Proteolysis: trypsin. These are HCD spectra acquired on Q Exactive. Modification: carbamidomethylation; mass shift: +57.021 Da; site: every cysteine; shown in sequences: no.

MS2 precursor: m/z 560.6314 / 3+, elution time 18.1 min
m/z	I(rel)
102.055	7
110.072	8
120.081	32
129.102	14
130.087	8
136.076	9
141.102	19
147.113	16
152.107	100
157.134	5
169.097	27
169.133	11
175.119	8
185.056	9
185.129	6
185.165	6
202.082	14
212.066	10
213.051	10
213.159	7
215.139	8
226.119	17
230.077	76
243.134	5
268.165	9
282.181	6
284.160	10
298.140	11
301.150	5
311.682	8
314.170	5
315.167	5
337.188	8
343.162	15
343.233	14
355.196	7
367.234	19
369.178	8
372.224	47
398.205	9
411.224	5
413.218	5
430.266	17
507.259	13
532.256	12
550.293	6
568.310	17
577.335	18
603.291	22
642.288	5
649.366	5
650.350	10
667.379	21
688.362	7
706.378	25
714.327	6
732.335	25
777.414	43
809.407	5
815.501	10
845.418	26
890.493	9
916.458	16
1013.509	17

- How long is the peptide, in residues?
  The peptide has 15 residues.

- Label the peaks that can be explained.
  y_1 at 147.113 | y_3 at 372.224 | y_4 at 532.256 | y_5 at 603.291 | y_6 at 732.335 | y_7 at 845.418 | y_8 at 916.458 | y_9 at 1013.509 | y_9^2 at 507.259 | b_3 at 367.234 | b_5 at 568.310 | b_6 at 667.379 | y_1-H2O at 129.102 | y_1-NH3 at 130.087 | y_3-NH3 at 355.196 | y_6-H2O at 714.327 | b_6-H2O at 649.366 | b_6-NH3 at 650.350 | internal VPA at 268.165 | internal PAL at 282.181 | internal SNV at 301.150 | internal ALE at 314.170 | internal K(cr)SN at 398.205 | internal PALE at 411.224 | internal PALEAC at 642.288 | imm(E) at 102.055

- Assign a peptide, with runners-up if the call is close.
  VAK(cr)SNVPALEACPQK (99%)

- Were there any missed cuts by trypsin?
  Zero.

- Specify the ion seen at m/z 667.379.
  At m/z 667.379: b_6, corresponding to the first 6 residues (VAKSNV), charge 1+.